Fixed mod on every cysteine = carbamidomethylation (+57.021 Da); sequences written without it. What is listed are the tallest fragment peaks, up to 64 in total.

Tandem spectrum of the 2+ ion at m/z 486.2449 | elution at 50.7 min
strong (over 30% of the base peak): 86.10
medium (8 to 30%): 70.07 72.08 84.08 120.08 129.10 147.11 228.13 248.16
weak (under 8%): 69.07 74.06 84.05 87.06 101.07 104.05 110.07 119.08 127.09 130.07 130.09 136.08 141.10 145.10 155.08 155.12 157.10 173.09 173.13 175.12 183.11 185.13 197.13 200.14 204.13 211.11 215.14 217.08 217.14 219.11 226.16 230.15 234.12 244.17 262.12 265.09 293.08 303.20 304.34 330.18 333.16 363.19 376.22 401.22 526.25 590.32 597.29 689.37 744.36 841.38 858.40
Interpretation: INFAYDTK 99%
Formula: C45H66N10O14; Theoretical neutral mass: 970.4760 Da; Intensity explained: 67%; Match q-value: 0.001; Precursor neutral mass: 970.475 Da; Residues the ladder does not order: none
Annotation:
86.10: L/I immonium
129.10: y1-H2O
248.16: y2
228.13: b2
84.08: K-NH3 immonium
120.08: F immonium
147.11: y1
136.08: Y immonium
597.29: y5
526.25: y4
363.19: y3
744.36: y6
858.40: y7
211.11: b2-NH3
130.09: y1-NH3
74.06: T immonium
262.12: int. NF
219.11: int. FA
841.38: y7-NH3
200.14: a2
333.16: int. NFA
230.15: y2-H2O
217.08: int. DT
234.12: int. NF-CO
87.06: N immonium

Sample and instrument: The protease used was trypsin. Spectra from Q Exactive.